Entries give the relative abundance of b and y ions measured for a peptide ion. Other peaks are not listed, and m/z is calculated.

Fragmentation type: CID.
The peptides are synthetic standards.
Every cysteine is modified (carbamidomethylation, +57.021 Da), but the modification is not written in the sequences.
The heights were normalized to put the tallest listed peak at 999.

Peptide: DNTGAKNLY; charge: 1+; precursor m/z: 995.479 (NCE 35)
331.125 20 b(3)
388.146 30 b(4)
409.208 120 y(3)
459.183 200 b(5)
537.303 200 y(4)
587.278 300 b(6)
608.340 70 y(5)
665.362 180 y(6)
701.321 370 b(7)
766.409 190 y(7)
814.405 999 b(8)
880.452 729 y(8)

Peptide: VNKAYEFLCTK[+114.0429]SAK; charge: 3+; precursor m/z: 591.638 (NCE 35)
207.129 30 b(4)++
214.119 40 b(2)
218.150 30 y(2)
274.164 30 y(4)++
305.182 140 y(3)
324.687 70 y(5)++
342.214 90 b(3)
353.182 10 b(6)++
404.703 330 y(6)++
413.251 190 b(4)
426.716 120 b(7)++
461.245 210 y(7)++
483.258 160 b(8)++
534.779 300 y(8)++
547.320 320 y(4)
563.273 150 b(9)++
576.314 130 b(5)
599.300 30 y(9)++
613.797 30 b(10)++
648.367 559 y(5)
680.832 110 y(10)++
705.357 200 b(6)
716.350 290 y(11)++
734.866 140 b(11)++
778.382 80 b(12)++
780.398 370 y(12)++
808.398 999 y(6)
813.901 210 b(13)++
837.419 230 y(13)++
852.425 370 b(7)
921.482 140 y(7)
965.509 200 b(8)
1068.551 40 y(8)
1125.540 30 b(9)

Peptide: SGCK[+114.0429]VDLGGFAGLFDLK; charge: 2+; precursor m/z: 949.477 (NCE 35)
305.091 20 b(3)
375.224 80 y(3)
455.755 20 y(8)++
484.266 10 y(9)++
522.292 180 y(4)
547.229 130 b(4)
626.832 10 y(12)++
632.293 10 b(12)++
635.376 60 y(5)
646.298 410 b(5)
692.398 290 y(6)
761.325 230 b(6)
762.369 40 b(14)++
763.435 250 y(7)
797.435 120 y(14)++
819.883 30 b(15)++
874.409 440 b(7)
876.425 30 b(16)++
877.451 180 y(15)++
905.961 40 y(16)++
910.503 120 y(8)
931.430 220 b(8)
967.525 250 y(9)
988.452 60 b(9)
1024.546 999 y(10)
1135.520 150 b(10)
1137.630 480 y(11)
1206.557 200 b(11)
1252.657 909 y(12)
1263.579 50 b(12)
1351.726 350 y(13)
1376.663 160 b(13)
1523.731 110 b(14)
1593.864 20 y(14)
1638.758 200 b(15)
1751.842 50 b(16)

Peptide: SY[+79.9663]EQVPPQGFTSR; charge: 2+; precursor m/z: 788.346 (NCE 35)
262.151 30 y(2)
331.069 20 b(2)
363.199 10 y(3)
460.112 30 b(3)
494.764 10 y(9)++
558.793 10 y(10)++
567.289 30 y(5)
588.170 80 b(4)
623.315 10 y(11)++
687.239 589 b(5)
695.347 20 y(6)
744.830 110 y(12)++
889.453 999 y(8)
988.521 30 y(9)
1009.403 20 b(8)
1116.580 10 y(10)
1213.493 20 b(10)
1314.540 30 b(11)
1401.572 10 b(12)

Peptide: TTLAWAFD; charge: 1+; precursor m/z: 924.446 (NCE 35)
281.113 23 y(2)
352.150 23 y(3)
387.224 34 b(4)
538.230 310 y(4)
573.303 287 b(5)
609.267 149 y(5)
644.340 827 b(6)
722.351 161 y(6)
791.409 999 b(7)

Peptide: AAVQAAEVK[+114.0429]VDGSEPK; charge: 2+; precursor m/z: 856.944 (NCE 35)
244.166 90 y(2)
370.208 80 b(4)
373.208 30 y(3)
441.246 140 b(5)
460.240 50 y(4)
487.251 20 y(8)++
512.283 140 b(6)
517.262 500 y(5)
536.785 30 y(9)++
541.304 30 b(10)++
598.817 20 b(11)++
601.307 30 y(10)++
632.289 529 y(6)
636.825 50 y(11)++
641.325 300 b(7)
670.844 30 b(13)++
672.344 60 y(12)++
731.357 649 y(7)
735.365 20 b(14)++
736.373 160 y(13)++
740.394 410 b(8)
783.892 50 b(15)++
785.907 390 y(14)++
821.426 60 y(15)++
973.495 999 y(8)
982.532 200 b(9)
1072.563 619 y(9)
1081.600 170 b(10)
1196.627 340 b(11)
1201.606 609 y(10)
1253.648 30 b(12)
1272.643 719 y(11)
1340.680 100 b(13)
1343.680 400 y(12)
1469.723 290 b(14)
1471.739 70 y(13)

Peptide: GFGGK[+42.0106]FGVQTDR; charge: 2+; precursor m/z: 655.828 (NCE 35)
205.097 20 b(2)
262.119 20 b(3)
290.146 60 y(2)
319.140 20 b(4)
391.194 240 y(3)
460.735 10 b(9)++
489.246 320 b(5)
496.762 70 y(8)++
519.252 519 y(4)
525.272 60 y(9)++
553.783 330 y(10)++
618.321 250 y(5)
627.317 70 y(11)++
636.314 350 b(6)
675.342 889 y(6)
693.336 40 b(7)
792.404 200 b(8)
822.410 999 y(7)
920.462 130 b(9)
992.516 70 y(8)
1021.510 40 b(10)
1049.537 50 y(9)
1106.559 110 y(10)
1136.537 70 b(11)

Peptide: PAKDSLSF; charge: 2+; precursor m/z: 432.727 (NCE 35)
166.086 970 y(1)
169.097 59 b(2)
206.613 235 b(4)++
250.129 176 b(5)++
253.118 764 y(2)
297.192 118 b(3)
306.671 88 b(6)++
350.187 441 b(7)++
366.202 294 y(3)
384.200 59 y(7)++
412.219 176 b(4)
499.251 118 b(5)
568.261 59 y(5)
612.335 646 b(6)
696.356 323 y(6)
699.367 999 b(7)
767.393 176 y(7)

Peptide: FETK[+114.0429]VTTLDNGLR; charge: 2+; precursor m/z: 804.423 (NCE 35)
277.118 30 b(2)
344.193 80 y(6)++
345.224 100 y(3)
378.166 30 b(3)
394.717 20 y(7)++
445.241 20 y(8)++
459.267 290 y(4)
461.237 20 b(7)++
517.779 20 b(8)++
574.294 380 y(5)
575.293 120 b(9)++
615.844 180 y(10)++
620.304 180 b(4)
632.314 20 b(10)++
660.825 10 b(11)++
666.367 649 y(11)++
687.378 300 y(6)
717.367 20 b(12)++
719.372 589 b(5)
730.889 60 y(12)++
788.426 370 y(7)
820.420 120 b(6)
889.474 999 y(8)
921.468 140 b(7)
988.542 470 y(9)
1034.552 240 b(8)
1149.579 160 b(9)
1230.680 30 y(10)
1263.622 30 b(10)
1331.728 50 y(11)
1433.727 40 b(12)
1460.770 30 y(12)

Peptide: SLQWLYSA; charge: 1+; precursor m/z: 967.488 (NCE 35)
329.182 20 b(3)
453.234 20 y(4)
515.261 110 b(4)
628.345 529 b(5)
639.314 70 y(5)
767.372 90 y(6)
791.409 999 b(6)
878.441 679 b(7)

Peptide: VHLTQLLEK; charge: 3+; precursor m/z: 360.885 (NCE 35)
147.113 80 y(1)
175.613 30 b(3)++
195.123 80 y(3)++
226.137 30 b(4)++
237.135 20 b(2)
251.665 140 y(4)++
276.155 380 y(2)
290.166 380 b(5)++
315.695 70 y(5)++
346.708 460 b(6)++
366.219 10 y(6)++
389.239 999 y(3)
403.250 140 b(7)++
422.761 20 y(7)++
451.266 70 b(4)
467.771 30 b(8)++
491.290 10 y(8)++
502.324 719 y(4)
579.325 360 b(5)
692.409 80 b(6)

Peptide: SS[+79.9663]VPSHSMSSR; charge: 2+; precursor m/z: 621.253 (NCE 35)
349.183 30 y(3)
352.661 70 y(6)++
354.106 190 b(3)
444.703 999 y(8)++
480.223 30 y(4)
494.237 130 y(9)++
534.197 10 b(10)++
538.191 190 b(5)
567.255 130 y(5)
577.737 10 y(10)++
675.250 10 b(6)
704.314 50 y(6)
791.346 30 y(7)
888.399 749 y(8)
893.322 10 b(8)

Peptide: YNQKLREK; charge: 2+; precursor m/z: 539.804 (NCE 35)
276.155 105 y(2)
278.114 473 b(2)
337.221 158 y(5)++
401.251 210 y(6)++
402.230 158 b(6)++
406.172 210 b(3)
432.257 789 y(3)
458.272 736 y(7)++
466.751 999 b(7)++
545.341 683 y(4)
647.351 421 b(5)
673.436 999 y(5)
801.494 736 y(6)
803.452 315 b(6)
915.537 105 y(7)
932.495 526 b(7)